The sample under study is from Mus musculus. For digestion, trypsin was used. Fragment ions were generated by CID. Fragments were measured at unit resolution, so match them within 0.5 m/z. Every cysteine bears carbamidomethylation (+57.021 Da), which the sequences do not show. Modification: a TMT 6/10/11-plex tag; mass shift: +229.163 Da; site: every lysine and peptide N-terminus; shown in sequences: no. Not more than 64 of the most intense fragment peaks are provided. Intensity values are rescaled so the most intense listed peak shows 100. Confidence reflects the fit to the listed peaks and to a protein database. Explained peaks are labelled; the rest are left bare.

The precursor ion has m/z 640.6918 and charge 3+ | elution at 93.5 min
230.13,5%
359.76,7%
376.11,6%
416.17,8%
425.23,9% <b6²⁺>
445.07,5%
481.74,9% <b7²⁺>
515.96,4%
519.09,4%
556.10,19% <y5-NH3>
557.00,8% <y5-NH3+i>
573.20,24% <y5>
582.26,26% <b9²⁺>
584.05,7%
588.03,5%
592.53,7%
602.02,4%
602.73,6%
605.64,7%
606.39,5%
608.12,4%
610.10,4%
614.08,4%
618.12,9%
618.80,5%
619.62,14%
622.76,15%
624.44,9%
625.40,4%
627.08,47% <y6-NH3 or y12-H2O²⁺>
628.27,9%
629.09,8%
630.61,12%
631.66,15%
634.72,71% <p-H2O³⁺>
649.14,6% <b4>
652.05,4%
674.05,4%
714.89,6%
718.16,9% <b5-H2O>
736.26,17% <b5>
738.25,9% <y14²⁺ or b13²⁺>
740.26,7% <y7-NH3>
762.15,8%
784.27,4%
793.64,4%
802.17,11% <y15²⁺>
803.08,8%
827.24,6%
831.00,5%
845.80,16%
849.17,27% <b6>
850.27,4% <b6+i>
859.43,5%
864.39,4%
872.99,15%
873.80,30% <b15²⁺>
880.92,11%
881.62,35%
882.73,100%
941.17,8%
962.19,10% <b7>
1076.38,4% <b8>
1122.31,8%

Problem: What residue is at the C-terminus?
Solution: R, arginine.

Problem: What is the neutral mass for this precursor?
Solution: In daltons, 1919.054, from (m/z − 1.00728) × 3.

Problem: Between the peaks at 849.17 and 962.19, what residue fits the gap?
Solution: The distance between the peaks is 113.02, which fits the residue mass of leucine or isoleucine (L/I), 113.08.

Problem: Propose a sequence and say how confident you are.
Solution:
  SQGFSLLNSLAGANRR (99%)

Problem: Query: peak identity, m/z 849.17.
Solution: Ion: b6. m/z: 849.17. Corresponds to the first 6 residues (SQGFSL), charge 1+.

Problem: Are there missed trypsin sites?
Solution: Uncut after R15; total 1.

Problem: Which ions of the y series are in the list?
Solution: y5 and y15.